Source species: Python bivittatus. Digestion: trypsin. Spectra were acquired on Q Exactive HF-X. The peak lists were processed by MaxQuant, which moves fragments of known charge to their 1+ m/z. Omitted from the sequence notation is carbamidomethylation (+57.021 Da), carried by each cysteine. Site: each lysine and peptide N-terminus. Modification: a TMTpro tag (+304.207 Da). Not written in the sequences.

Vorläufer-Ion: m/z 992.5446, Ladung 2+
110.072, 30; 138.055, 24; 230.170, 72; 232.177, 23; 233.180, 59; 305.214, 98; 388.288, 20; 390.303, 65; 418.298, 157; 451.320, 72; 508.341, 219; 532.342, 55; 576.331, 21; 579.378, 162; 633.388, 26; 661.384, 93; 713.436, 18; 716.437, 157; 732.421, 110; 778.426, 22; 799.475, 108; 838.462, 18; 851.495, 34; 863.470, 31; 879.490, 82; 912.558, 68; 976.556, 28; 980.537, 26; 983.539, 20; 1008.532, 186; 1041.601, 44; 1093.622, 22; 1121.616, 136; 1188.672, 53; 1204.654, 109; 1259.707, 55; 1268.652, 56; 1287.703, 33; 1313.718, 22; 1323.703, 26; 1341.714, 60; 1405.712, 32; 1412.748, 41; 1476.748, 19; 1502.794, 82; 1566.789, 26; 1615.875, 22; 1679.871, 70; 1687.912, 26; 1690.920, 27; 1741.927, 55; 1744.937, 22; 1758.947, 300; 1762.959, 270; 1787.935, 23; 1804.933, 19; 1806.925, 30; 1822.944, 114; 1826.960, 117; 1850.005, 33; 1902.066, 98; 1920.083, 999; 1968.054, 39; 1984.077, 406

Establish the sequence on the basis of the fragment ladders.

Precursor neutral mass is 1983.075 Da (m/z 992.5446, charge state 2+).

In the y series, reading runs from the C-terminus and begins at water plus a proton (19.018):
y1 451.320: +432.302 = K(+304.21)
y2 508.341: +57.021 = G
y3 579.378: +71.037 = A
y4 716.437: +137.059 = H
y5 863.470: +147.033 = M(+15.99)
y6 976.556: +113.086 = L/I
y(n) 1323.703: +347.147 = a gap (residues unknown)
y(n) 1566.789: +243.086 = a gap consistent with D + Q, or E + N, or G + W
Gap from the last y ion to MH+: 417.29 = L/I with the terminal +304.21

Here is the b series, read from the N-terminus and starting from a proton (1.007):
b1 418.298: +417.291 = L/I with the terminal +304.21
b2 532.342: +114.044 = N
b3 661.384: +129.042 = E
b4 732.421: +71.037 = A
b5 879.490: +147.069 = F
b6 1008.532: +129.042 = E
b7 1121.616: +113.084 = L/I
b8 1268.652: +147.036 = M(+15.99)
b9 1405.712: +137.060 = H
b10 1476.748: +71.036 = A
Going from the last b ion to the whole peptide (MH+ minus water): 489.32 = a gap consistent with G + K(+304.21)

Sequence matched: INEAFELM(ox)HAGK (theoretical mass 1983.074 Da). The ladders do not distinguish L from I.

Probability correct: 99%
Identified fragments:
m/z 110.072: imm(H)
m/z 305.214: tag ion
m/z 390.303: a1
m/z 418.298: b1
m/z 451.320: y1
m/z 508.341: y2
m/z 532.342: b2
m/z 579.378: y3
m/z 633.388: a3
m/z 661.384: b3
m/z 716.437: y4
m/z 732.421: b4
m/z 799.475: y5-CH4SO
m/z 851.495: a5
m/z 863.470: y5
m/z 879.490: b5
m/z 912.558: y6-CH4SO
m/z 976.556: y6
m/z 980.537: a6
m/z 983.539: precursor-H2O(2+)
m/z 1008.532: b6
m/z 1041.601: y7-CH4SO
m/z 1093.622: a7
m/z 1121.616: b7
m/z 1188.672: y8-CH4SO
m/z 1204.654: b8-CH4SO
m/z 1259.707: y9-CH4SO
m/z 1268.652: b8
m/z 1323.703: y9
m/z 1341.714: b9-CH4SO
m/z 1405.712: b9
m/z 1412.748: b10-CH4SO
m/z 1476.748: b10
m/z 1502.794: y11-CH4SO
m/z 1566.789: y11
m/z 1984.077: precursor